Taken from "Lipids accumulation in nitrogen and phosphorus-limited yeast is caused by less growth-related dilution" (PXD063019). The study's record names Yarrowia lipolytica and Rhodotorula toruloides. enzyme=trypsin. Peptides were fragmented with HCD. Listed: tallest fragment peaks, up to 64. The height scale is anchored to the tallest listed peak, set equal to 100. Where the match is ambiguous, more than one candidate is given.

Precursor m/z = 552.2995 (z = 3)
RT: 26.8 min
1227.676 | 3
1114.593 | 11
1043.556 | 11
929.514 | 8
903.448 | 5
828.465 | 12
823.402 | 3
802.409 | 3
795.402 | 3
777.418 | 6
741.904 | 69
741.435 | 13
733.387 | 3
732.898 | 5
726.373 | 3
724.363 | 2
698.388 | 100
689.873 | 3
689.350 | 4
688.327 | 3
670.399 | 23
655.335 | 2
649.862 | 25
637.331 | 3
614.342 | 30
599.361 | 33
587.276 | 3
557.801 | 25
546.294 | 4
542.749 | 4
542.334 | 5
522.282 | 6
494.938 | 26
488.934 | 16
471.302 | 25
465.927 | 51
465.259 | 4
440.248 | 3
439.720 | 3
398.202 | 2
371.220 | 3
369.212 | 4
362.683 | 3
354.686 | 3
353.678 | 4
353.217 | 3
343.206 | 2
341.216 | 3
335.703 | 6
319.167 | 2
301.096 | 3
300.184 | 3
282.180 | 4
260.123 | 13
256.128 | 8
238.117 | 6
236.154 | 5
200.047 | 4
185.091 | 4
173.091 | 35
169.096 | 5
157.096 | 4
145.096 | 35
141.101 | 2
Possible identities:
- TASPALANTSAAGAPARK	99%
Formula: C69H119N23O24
Calculated mass: 1653.8798 Da
Error: -1.9 ppm
Intensity explained: 88%
Backbone bonds with an ion: 14 of 17
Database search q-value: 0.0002
Organism: Rhodotorula toruloides
Precursor neutral mass: 1653.877 Da
Order taken from the database: P15-K18
Annotation: 698.388 is y15++ | 741.904 is y16++ | 465.927 is y15+++ | 145.096 is a2+ | 173.091 is b2+ | 599.361 is y6+ | 614.342 is y13++ | 494.938 is y16+++ | 557.801 is y12++ | 649.862 is y14++ | 471.302 is y4+ | 670.399 is y7+ | 741.435 is y8+ | 260.123 is b3+ | 828.465 is y9+ | 1043.556 is y11+ | 1114.593 is y12+ | 929.514 is y10+ | 256.128 is int(ASP) | 522.282 is y11++ | 335.703 is y7++ | 777.418 is y17++ | 238.117 is int(ASP-H2O) | 169.096 is int(PA) | 236.154 is y4++ | 732.898 is y16-H2O++ | 542.334 is y5+ | 369.212 is int(SPAL) | 157.096 is int(SP-CO) | 185.091 is int(SP) | 282.180 is int(PAL) | 465.259 is y10++ | 546.294 is prec-H2O+++ | 689.873 is y15-NH3++ | 733.387 is y16-NH3++ | 353.217 is int(PALA) | 300.184 is y6++ | 1227.676 is y13+ | 726.373 is b8+ | 371.220 is y8++ | 141.101 is int(PA-CO)